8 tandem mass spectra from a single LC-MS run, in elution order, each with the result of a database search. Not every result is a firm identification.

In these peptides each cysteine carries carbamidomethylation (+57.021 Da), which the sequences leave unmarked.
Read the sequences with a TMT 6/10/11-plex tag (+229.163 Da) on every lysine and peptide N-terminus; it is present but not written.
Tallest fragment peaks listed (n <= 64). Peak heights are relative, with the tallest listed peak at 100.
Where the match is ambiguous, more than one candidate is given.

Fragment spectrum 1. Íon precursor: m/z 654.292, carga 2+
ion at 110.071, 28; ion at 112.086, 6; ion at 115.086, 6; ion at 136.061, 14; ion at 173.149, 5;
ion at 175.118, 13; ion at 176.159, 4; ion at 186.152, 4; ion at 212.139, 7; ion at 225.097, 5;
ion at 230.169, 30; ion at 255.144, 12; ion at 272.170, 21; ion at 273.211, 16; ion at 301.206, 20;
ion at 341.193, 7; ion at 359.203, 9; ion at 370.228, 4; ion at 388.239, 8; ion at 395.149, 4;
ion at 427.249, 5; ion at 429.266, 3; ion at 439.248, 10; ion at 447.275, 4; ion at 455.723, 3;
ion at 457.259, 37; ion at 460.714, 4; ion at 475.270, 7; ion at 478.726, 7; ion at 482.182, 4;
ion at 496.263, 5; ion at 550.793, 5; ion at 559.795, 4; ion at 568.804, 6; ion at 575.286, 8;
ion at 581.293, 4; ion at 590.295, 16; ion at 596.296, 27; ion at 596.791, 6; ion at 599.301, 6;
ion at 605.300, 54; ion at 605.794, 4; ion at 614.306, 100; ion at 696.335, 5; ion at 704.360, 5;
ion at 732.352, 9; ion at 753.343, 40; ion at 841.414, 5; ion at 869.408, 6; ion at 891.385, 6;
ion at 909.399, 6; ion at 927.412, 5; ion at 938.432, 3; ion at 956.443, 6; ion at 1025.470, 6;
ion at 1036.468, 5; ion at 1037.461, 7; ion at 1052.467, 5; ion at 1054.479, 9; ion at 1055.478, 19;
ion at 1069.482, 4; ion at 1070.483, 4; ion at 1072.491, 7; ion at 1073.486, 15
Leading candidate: ASS(+79.97)PCHSPR (confidence 0.85); else ASSPCHS(+79.97)PR (confidence 0.10)
Calculated monoisotopic mass: 1306.5692 Da
Cleavages seen: 7 of 8
From protein: Kinesin-like protein KIF18B (KIF18B, Q86Y91)
Position in protein: 680-688
Annotation (first sequence): 605.300 = precursor-98^2+; 753.343 = y6; 457.259 = b3-98; 230.169 = tag ion; 110.071 = imm(H); 272.170 = y2; 301.206 = b1; 273.211 = a1; 175.118 = y1; 255.144 = y2-17; 359.203 = y3; 388.239 = b2; 341.193 = y3-18; 909.399 = y8-98; 112.086 = imm(R-17); 496.263 = y4; 395.149 = internal PCH; 482.182 = internal PCHS; 370.228 = b2-18; 938.432 = b7-98

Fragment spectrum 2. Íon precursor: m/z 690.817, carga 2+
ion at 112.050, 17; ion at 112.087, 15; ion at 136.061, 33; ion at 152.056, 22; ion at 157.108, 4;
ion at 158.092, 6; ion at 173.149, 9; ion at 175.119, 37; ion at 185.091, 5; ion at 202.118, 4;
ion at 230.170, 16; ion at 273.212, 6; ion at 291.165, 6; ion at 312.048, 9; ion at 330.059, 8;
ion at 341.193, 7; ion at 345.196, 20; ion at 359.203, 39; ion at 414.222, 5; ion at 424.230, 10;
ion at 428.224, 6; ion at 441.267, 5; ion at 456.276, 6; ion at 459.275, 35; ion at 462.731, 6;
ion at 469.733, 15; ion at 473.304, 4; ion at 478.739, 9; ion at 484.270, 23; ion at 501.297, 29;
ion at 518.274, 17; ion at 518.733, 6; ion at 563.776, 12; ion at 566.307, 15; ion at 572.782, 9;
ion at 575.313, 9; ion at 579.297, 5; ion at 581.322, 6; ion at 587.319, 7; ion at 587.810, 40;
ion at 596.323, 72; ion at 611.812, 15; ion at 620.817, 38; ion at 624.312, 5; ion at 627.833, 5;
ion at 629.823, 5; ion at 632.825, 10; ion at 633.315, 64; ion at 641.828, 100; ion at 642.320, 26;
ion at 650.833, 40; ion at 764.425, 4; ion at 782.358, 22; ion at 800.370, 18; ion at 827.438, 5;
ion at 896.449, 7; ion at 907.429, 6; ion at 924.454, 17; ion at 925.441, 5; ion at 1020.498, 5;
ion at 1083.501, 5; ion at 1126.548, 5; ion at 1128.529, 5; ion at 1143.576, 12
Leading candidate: DRPPCS(+79.97)PSR (confidence 0.98)
Calculated monoisotopic mass: 1379.6220 Da
Cleavages seen: 5 of 8
From protein: Polypyrimidine tract-binding protein 3 (PTBP3, O95758)
Position in protein: 51-59
Annotation: 641.828 = precursor-98^2+; 359.203 = y3; 175.119 = y1; 501.297 = b2; 484.270 = b2-17; 782.358 = y7-98; 345.196 = b1; 924.454 = b6-98; 230.170 = tag ion; 112.087 = imm(R-17); 469.733 = y8-98^2+; 341.193 = y3-18; 158.092 = y1-17; 581.322 = b3-17; 428.224 = b5^2+; 462.731 = b6-98^2+; 157.108 = y1-18; 473.304 = a2

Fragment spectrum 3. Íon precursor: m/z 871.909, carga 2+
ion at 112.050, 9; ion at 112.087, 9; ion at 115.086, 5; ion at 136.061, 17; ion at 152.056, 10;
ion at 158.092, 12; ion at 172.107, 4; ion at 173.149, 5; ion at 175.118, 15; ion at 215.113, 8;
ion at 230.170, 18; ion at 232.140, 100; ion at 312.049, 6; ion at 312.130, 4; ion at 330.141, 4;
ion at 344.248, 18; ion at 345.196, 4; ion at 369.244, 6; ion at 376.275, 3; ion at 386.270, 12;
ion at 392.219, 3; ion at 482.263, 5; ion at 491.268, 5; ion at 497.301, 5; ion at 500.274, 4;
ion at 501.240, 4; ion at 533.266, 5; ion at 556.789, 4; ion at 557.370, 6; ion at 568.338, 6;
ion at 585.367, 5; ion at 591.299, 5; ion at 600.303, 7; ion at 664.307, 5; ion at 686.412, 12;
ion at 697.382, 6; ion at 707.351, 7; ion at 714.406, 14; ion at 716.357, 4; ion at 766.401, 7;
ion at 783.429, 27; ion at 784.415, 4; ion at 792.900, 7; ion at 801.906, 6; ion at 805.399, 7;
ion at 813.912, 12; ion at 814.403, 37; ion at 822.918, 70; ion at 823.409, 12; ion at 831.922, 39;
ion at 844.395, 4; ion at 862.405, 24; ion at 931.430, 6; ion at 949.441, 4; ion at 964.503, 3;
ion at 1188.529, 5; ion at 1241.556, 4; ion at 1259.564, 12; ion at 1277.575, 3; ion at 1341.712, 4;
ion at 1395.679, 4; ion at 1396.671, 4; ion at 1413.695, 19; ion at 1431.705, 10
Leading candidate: RAGAES(+79.97)PTMSVDGR (confidence 0.99)
Calculated monoisotopic mass: 1741.8021 Da
Cleavages seen: 8 of 13
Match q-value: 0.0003
From protein: Zinc finger protein 217 (ZNF217, O75362)
Position in protein: 402-415
Annotation: 232.140 = y2; 822.918 = precursor-98^2+; 783.429 = b6-98; 862.405 = y8; 1413.695 = b12-98; 230.170 = tag ion; 175.118 = y1; 714.406 = b5; 686.412 = a5; 158.092 = y1-17; 1259.564 = y13-98; 386.270 = b1; 112.087 = imm(R-17); 215.113 = y2-17; 600.303 = b10-98^2+; 707.351 = b12-98^2+; 931.430 = y9-98; 697.382 = b5-17; 557.370 = a4; 568.338 = b4-17; 497.301 = b3-17; 585.367 = b4; 491.268 = b8-98^2+; 533.266 = y5; 664.307 = y6; 1188.529 = y12-98; 330.141 = y3-17; 556.789 = b9-98^2+; 844.395 = y8-18

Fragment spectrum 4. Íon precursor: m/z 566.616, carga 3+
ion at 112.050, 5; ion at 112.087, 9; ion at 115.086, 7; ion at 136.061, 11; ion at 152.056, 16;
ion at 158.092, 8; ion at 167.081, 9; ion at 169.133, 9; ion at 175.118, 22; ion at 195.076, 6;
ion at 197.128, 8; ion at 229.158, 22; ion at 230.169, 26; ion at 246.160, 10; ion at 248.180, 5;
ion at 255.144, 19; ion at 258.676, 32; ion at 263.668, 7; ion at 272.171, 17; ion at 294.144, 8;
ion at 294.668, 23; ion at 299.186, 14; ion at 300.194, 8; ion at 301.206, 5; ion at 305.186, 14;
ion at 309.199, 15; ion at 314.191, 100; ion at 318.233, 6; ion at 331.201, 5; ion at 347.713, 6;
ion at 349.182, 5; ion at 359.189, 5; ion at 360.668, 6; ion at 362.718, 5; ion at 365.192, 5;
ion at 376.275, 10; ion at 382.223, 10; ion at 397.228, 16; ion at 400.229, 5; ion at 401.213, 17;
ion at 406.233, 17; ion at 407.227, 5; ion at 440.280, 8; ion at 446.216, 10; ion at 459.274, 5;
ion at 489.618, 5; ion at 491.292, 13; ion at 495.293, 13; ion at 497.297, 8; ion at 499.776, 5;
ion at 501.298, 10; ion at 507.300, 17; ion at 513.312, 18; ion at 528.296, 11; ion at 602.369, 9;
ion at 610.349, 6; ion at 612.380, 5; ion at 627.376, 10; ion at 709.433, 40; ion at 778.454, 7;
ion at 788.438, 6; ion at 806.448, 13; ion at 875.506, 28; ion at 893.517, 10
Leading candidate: ARST(+79.97)PS(+79.97)PVLQPR (confidence 0.55); else ARS(+79.97)TPS(+79.97)PVLQPR (confidence 0.45)
From protein: Histone-lysine N-methyltransferase, H3 lysine-79 specific (DOT1L, Q8TEK3)
Position in protein: 897-908
Annotation (first sequence): 314.191 = b4-98^2+; 709.433 = y6; 875.506 = y8-98; 230.169 = tag ion; 175.118 = y1; 229.158 = b2^2+; 255.144 = y2-17; 513.312 = y4; 272.171 = y2; 446.216 = b6-98^2+; 627.376 = b4-98; 112.087 = imm(R-17); 169.133 = internal PV-28; 440.280 = b2-17; 158.092 = y1-17; 197.128 = internal PV; 263.668 = b3-18^2+; 778.454 = y7-98; 612.380 = y5; 362.718 = b5-98^2+; 400.229 = y3; 301.206 = b1

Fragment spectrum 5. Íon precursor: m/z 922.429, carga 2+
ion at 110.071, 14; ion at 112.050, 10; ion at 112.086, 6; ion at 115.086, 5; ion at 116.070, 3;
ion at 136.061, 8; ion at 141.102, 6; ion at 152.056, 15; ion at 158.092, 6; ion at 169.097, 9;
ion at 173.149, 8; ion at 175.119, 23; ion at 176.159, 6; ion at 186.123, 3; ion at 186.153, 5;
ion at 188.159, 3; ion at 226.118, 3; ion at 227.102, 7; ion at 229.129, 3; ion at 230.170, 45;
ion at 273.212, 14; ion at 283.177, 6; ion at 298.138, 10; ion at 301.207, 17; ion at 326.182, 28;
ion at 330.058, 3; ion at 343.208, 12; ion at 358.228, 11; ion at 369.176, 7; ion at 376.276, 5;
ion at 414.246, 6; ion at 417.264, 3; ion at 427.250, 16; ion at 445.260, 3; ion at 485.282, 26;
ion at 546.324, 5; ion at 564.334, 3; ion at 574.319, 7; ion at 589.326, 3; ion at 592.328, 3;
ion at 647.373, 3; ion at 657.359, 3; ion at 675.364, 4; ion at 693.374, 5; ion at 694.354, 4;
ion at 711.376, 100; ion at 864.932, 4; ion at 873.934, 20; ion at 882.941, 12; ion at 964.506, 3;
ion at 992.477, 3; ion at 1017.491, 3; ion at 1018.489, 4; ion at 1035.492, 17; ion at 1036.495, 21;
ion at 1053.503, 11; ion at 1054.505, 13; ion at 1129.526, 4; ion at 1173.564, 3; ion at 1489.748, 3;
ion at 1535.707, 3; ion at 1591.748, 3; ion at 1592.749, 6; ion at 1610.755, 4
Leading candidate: AGSFTGTS(+79.97)DPEAAPAR (confidence 0.50); else AGSFTGT(+79.97)SDPEAAPAR (confidence 0.45)
From protein: Centrosomal protein of 170 kDa protein B (CEP170B, Q9Y4F5)
Position in protein: 1177-1192
Annotation (first sequence): 711.376 = y7; 230.170 = tag ion; 326.182 = y3-17; 485.282 = y5; 175.119 = y1; 1036.495 = b9-98 M+1; 1035.492 = b9-98; 301.207 = b1; 427.250 = b3-18; 273.212 = a1; 1054.505 = y11-98 M+1; 343.208 = y3; 358.228 = b2; 1053.503 = y11-98; 298.138 = internal PEA; 169.097 = internal AP; 574.319 = b4-18; 369.176 = internal PEAA; 227.102 = internal PE; 158.092 = y1-17; 414.246 = y4; 112.086 = imm(R-17); 141.102 = internal AP-28; 693.374 = b5; 694.354 = y7-17; 675.364 = b5-18; 564.334 = a4; 229.129 = y2-17; 445.260 = b3; 417.264 = a3; 592.328 = b4

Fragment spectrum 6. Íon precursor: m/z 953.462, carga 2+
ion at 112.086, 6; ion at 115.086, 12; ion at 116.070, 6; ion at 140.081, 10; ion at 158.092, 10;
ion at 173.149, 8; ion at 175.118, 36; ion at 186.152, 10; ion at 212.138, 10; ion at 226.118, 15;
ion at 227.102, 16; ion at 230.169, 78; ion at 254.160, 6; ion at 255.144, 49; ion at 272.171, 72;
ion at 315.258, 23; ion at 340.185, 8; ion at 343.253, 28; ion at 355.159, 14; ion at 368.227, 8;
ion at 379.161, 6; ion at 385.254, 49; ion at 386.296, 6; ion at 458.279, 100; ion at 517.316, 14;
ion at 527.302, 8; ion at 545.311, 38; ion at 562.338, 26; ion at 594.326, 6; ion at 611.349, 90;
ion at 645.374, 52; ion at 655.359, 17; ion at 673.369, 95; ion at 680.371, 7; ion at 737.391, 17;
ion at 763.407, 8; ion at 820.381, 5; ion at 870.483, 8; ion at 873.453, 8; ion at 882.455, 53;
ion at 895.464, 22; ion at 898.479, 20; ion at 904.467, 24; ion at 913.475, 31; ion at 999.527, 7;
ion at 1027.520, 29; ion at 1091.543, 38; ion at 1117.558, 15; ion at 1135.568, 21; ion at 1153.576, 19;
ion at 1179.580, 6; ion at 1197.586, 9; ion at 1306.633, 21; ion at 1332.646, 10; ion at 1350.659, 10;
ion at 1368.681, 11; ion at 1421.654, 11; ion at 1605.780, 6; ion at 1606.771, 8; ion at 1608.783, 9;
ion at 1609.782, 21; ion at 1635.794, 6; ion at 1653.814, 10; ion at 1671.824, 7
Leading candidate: LDSQPQETS(+79.97)PELPR (confidence 0.95)
Calculated monoisotopic mass: 1904.9084 Da
Cleavages seen: 10 of 13
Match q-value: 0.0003
From protein: TRAF-type zinc finger domain-containing protein 1 (TRAFD1, O14545)
Position in protein: 407-420
Annotation: 458.279 = b2; 673.369 = b4; 611.349 = y5; 230.169 = tag ion; 272.171 = y2; 645.374 = a4; 255.144 = y2-17; 385.254 = y3; 545.311 = b3; 175.118 = y1; 1027.520 = b7; 343.253 = b1; 904.467 = precursor-98^2+; 315.258 = a1; 1135.568 = y10-98; 898.479 = b6; 655.359 = b4-18; 227.102 = internal PE; 226.118 = internal QP; 517.316 = a3; 355.159 = internal PQE; 1350.659 = y12-98; 158.092 = y1-17; 1197.586 = b9-98; 368.227 = y3-17; 870.483 = a6; 340.185 = internal PEL; 527.302 = b3-18; 680.371 = y6-98; 999.527 = a7; 594.326 = y5-17; 112.086 = imm(R-17); 254.160 = y2-18

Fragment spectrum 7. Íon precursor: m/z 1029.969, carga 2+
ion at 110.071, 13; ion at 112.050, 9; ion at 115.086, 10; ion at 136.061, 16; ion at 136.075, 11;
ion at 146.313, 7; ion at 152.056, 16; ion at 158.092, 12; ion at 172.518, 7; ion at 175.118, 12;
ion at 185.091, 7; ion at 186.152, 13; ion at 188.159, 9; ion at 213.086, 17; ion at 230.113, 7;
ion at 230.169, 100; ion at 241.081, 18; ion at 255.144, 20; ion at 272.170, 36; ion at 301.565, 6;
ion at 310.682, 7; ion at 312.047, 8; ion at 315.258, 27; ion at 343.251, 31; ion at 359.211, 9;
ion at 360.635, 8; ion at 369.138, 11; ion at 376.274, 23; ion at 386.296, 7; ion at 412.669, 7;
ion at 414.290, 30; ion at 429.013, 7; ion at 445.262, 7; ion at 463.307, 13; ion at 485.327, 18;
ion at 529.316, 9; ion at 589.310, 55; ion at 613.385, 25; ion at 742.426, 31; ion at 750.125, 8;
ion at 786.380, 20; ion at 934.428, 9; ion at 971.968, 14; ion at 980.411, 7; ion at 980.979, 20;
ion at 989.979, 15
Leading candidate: LAAQES(+79.97)SETEDMSVPR (confidence 0.50); else LAAQESS(+79.97)ETEDMSVPR (confidence 0.45)
From protein: WASH complex subunit 2A (WASHC2A, Q641Q2)
Position in protein: 1048-1063
Annotation (first sequence): 230.169 = tag ion; 589.310 = y5; 272.170 = y2; 343.251 = b1; 742.426 = b5; 414.290 = b2; 315.258 = a1; 613.385 = b4; 980.979 = precursor-98^2+; 255.144 = y2-17; 485.327 = b3; 175.118 = y1; 158.092 = y1-17; 934.428 = y8; 386.296 = a2

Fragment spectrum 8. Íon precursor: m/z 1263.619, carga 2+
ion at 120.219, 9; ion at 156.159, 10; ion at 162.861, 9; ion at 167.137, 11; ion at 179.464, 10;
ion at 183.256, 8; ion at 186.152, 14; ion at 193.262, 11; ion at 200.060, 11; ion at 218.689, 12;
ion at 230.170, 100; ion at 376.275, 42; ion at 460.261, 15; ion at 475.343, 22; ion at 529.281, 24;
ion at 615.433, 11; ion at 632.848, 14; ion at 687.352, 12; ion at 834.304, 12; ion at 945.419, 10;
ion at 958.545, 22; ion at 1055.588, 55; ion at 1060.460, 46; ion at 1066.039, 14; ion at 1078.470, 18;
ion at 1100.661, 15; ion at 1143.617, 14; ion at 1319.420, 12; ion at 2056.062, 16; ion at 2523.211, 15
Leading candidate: TESGEETDLIS(+79.97)PPQEEVK (confidence 0.80); else TES(+79.97)GEETDLISPPQEEVK (confidence 0.05)
From protein: Trans-Golgi network integral membrane protein 2 (TGOLN2, O43493)
Position in protein: 296-313
Annotation (first sequence): 230.170 = tag ion; 1055.588 = y7; 1060.460 = b8-18; 376.275 = y1; 529.281 = b3-18; 475.343 = y2; 958.545 = y6; 1078.470 = b8; 460.261 = b2

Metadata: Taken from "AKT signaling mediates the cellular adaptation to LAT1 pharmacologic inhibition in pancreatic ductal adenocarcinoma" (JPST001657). Origin (species): Homo sapiens. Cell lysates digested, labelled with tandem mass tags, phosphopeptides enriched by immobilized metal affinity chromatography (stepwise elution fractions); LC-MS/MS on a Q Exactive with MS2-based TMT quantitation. Protease for the digest: trypsin. Instrument = Q Exactive.